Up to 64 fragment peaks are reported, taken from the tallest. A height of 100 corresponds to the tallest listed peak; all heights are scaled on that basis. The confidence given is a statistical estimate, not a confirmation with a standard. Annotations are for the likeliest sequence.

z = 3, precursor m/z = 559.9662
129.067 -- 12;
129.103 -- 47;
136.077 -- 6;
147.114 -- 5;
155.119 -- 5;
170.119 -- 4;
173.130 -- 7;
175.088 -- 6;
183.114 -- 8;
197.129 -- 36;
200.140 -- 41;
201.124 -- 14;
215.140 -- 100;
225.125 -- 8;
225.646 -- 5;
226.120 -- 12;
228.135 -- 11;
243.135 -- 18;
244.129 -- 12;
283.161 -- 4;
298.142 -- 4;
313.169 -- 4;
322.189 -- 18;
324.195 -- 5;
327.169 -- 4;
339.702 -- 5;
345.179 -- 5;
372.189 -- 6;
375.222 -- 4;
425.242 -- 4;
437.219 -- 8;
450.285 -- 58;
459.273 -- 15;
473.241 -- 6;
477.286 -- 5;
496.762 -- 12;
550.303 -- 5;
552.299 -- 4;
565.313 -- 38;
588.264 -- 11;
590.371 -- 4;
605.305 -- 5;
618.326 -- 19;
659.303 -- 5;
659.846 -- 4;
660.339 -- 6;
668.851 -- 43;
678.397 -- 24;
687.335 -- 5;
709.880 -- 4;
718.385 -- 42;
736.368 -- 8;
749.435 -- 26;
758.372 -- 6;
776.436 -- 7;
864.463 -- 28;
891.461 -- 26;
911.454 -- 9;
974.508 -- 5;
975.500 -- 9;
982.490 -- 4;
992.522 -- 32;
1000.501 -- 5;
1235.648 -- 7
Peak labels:
147.114: y1 +K
450.285: y3 +FR
225.646: y3 2+
565.313: y4 +D
283.161: y4 2+
678.397: y5 +L
339.702: y5 2+
749.435: y6 +A
375.222: y6 2+
864.463: y7 +D
992.522: y8 +Q
496.762: y8 2+
1235.648: y10 +DK
618.326: y10 2+
668.851: y11 2+ +T
718.385: y12 2+ +V
243.135: b2 +EI
1000.501: b9
129.103: y1-H2O
974.508: y8-H2O
975.500: y8-NH3
552.299: y9-NH3 2+
659.846: y11-H2O 2+
660.339: y11-NH3 2+
225.125: b2-H2O
324.195: b3-H2O
425.242: b4-H2O
911.454: b8-H2O
982.490: b9-H2O
215.140: a2
173.130: int. VT-CO
183.114: int. VT-H2O
201.124: int. VT
244.129: int. DK
327.169: int. TDK-H2O
345.179: int. TDK
372.189: int. DKQ
473.241: int. TDKQ
Candidate: EIVTDKQDALDFRK
Estimated probability: 0.99
Other possibilities: none
Chemical formula: C73H120N20O25
Theoretical neutral mass: 1676.8733 Da
Precursor mass error: +2.0 ppm
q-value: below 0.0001
Protein: Cyclin-dependent kinase 12 (LOC113492083, A0A7E5VA88)
Residues: 564-577
Organism: Trichoplusia ni
Order not fixed by the main ion series: E1-I2, D5-K6, F12-R13

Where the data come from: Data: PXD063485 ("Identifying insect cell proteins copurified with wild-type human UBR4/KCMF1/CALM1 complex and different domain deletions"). Taxonomy: Trichoplusia ni. Conditions of this sample: strain: High Five cells; material: purified recombinant human UBR4/KCMF1/CALM1 complex with copurified insect proteins; extract: HisTrap affinity and size-exclusion purification. Proteins were digested with trypsin. Setup: Orbitrap Exploris 480, HCD.